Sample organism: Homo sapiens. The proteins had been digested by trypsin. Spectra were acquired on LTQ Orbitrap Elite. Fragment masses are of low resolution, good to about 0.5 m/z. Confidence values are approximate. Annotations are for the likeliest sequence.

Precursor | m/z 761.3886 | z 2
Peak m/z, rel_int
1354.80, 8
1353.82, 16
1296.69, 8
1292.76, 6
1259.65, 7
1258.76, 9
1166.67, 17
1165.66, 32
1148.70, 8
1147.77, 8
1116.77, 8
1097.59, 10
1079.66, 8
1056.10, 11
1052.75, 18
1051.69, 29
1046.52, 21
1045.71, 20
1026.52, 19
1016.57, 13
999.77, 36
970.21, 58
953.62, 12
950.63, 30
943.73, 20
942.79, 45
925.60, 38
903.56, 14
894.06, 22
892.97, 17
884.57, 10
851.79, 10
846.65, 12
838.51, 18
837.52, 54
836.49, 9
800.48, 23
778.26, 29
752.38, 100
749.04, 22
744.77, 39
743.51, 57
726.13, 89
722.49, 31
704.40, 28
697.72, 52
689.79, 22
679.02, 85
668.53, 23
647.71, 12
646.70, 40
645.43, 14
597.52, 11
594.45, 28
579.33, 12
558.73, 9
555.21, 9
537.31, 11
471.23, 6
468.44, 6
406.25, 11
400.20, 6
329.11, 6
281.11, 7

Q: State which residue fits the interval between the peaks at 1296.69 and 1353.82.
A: The spacing of 57.13 matches glycine (G), whose residue mass is 57.02.

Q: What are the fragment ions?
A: 329.11 a4, 406.25 y4, 471.23 b5, 537.31 y5, 594.45 y6, 668.53 y13-18^2+ or b7-17, 722.49 y7, 726.13 y14^2+, 752.38 precursor-18^2+, 800.48 b8, 837.52 y8, 838.51 y8 M+1, 950.63 y9, 1051.69 y10, 1052.75 y10 M+1, 1147.77 y11-18, 1165.66 y11, 1166.67 y11 M+1, 1258.76 b13, 1259.65 b13 M+1, 1296.69 y12, 1353.82 y13, 1354.80 y13 M+1

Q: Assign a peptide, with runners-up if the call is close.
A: APGMNTIDQGMAALK(+4.03)
How sure: very high

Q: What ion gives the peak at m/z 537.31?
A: That peak, m/z 537.31, is y5: the last 5 residues (MAALK), charge 1+.